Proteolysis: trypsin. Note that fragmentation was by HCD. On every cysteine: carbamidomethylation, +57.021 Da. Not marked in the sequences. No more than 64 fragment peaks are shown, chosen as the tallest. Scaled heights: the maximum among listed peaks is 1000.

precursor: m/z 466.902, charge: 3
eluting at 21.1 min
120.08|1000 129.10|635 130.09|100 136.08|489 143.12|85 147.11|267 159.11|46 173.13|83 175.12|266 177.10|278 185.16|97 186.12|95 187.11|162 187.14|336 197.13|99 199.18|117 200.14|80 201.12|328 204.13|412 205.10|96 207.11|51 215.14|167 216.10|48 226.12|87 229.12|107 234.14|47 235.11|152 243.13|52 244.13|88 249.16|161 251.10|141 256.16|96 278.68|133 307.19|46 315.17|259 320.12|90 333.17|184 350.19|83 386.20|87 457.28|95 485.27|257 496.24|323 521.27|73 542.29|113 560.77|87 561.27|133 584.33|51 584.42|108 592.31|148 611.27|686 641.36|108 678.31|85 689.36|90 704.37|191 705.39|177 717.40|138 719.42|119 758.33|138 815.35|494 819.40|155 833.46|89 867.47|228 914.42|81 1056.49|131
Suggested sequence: VDKAAVGFDYEGK
Probability correct: 0.99
Monoisotopic mass: 1397.6827 Da | Bonds covered: 9 of 12 | Order not shown by the fragments: V1-K3
What each peak is: 120.08 Imm-F, 129.10 y1-H2O, 130.09 y1-NH3, 136.08 Imm-Y, 147.11 y1, 177.10 int. GF-CO, 186.12 y2-H2O, 187.11 a2, 200.14 int. KA, 204.13 y2, 205.10 int. GF, 244.13 int. DK, 315.17 y3-H2O, 320.12 int. GFD, 333.17 y3, 386.20 b8-NH3++, 457.28 a5, 485.27 b5, 496.24 y4, 611.27 y5, 641.36 b7, 758.33 y6, 815.35 y7, 914.42 y8, 1056.49 y10